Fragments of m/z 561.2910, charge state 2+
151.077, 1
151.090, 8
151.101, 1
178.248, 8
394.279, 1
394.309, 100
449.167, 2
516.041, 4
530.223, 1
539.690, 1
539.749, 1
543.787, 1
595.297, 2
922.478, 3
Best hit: QAVEVRWSF
How sure: 90%
Modified residues: none | Theoretical neutral mass: 1120.5665 Da | Error: +0.8 ppm | Explained intensity: 4% | Source protein: Mediator of RNA polymerase II transcription subunit 12 (MED12, Q93074) | Taxon: Homo sapiens | Measured neutral mass: 1120.567 Da | Residues whose order the peaks leave open: Q1-A2, V3-V5, R6-F9
Matched peaks: 595.297 [y_4]; 922.478 [y_7]

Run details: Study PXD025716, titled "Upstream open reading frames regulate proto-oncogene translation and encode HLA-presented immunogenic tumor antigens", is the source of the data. The material is from Homo sapiens. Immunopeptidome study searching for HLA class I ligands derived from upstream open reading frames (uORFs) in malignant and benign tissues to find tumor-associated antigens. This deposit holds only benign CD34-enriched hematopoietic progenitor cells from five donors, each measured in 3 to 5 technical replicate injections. Experimental condition: material: CD34-enriched hematopoietic progenitor cells from mobilized blood; clinical group: benign (no hematological malignancy); extract: HLA class I peptides (W6/32 immunoaffinity); method: nano-LC-MS/MS, Orbitrap Fusion Lumos, CID, positive. Was there a digestion step? No, the peptides were measured without protease treatment. Fragmentation by CID.